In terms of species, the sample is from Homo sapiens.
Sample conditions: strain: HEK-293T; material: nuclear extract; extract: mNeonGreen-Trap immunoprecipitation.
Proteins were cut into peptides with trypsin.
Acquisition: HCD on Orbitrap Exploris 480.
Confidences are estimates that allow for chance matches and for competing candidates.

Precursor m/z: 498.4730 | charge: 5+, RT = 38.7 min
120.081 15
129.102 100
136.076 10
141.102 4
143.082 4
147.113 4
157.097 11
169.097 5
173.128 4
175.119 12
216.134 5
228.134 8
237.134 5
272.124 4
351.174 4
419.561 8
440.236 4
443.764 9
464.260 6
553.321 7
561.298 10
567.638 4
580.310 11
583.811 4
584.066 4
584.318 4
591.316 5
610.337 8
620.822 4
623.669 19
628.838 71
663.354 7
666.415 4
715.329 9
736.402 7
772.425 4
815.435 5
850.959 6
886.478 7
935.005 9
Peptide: GVLNVHPAASASKPSADQIRQSVR (good, 90%)
Elemental formula: C105H178N36O34; Monoisotopic mass: 2487.3306 Da; Intensity explained: 75%; Cleavages seen: 10 of 23; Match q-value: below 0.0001; Order taken from the database: G1-V2, L3-H6, S10-A11, S12-K13, S15-D17, Q18-V23
Peak annotations: 175.119: y1 +R, 443.764: y7^2, 580.310: y10^2 +SAD, 628.838: y11^2 +P, 419.561: y11^3, 736.402: y13^2 +SK, 815.435: y15^2 +SA, 850.959: y16^2 +A, 567.638: y16^3, 886.478: y17^2 +A, 591.316: y17^3, 935.005: y18^2 +P, 623.669: y18^3, 157.097: b2 +GV, 129.102: a2, 141.102: PA-CO internal, 143.082: AA internal, 169.097: PA internal, 216.134: SK internal, 228.134: LN internal, 237.134: VH internal, 351.174: NVH internal, 464.260: LNVH internal